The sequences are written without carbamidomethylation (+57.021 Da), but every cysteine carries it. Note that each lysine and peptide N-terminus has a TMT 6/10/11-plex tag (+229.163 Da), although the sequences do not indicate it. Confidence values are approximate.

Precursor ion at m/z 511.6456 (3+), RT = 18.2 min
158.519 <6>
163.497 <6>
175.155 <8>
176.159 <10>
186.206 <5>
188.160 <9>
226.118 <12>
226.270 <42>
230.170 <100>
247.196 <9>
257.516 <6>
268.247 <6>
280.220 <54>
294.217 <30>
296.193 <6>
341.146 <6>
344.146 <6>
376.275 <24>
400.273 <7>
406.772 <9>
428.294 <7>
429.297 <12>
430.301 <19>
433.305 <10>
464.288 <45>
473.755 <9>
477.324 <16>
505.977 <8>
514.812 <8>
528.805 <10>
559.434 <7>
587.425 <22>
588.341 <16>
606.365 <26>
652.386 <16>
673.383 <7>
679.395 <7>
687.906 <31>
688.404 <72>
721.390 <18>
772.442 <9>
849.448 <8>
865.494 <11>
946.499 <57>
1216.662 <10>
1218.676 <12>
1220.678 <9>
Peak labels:
376.275	y(1)
477.324	y(2)
606.365	y(3)
721.390	y(4)
849.448	y(5)
946.499	y(6)
473.755	y(6)^2+
587.425	b(1)
294.217	b(1)^2+
406.772	b(3)^2+
464.288	b(4)^2+
528.805	b(5)^2+
559.434	a(1)
505.977	precursor-17^3+
341.146	int PQD
230.170	tag ion
Candidate sequences:
- KPQDETK [near certain]
Formula: C59[13C]12H120N13[15N]3O20 | Theoretical neutral mass: 1531.9178 Da | Share of listed intensity explained: 47% | Backbone bonds with an ion: 6 of 6 | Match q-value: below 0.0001 | From protein: Nucleolar protein 11 (NOL11, Q9H8H0) | Species: Homo sapiens | Stretches of unproven order: none

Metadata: The sample comes from Homo sapiens. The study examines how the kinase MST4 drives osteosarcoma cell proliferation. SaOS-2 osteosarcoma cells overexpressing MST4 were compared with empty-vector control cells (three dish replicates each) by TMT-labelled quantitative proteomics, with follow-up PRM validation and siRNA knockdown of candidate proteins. The sample: strain: SaOS-2; material: osteosarcoma cells; tmt mix: MST4 overexpression and empty vector control, three replicates each. Enzyme: trypsin. The instrument was Orbitrap Fusion, and the fragmentation method was HCD.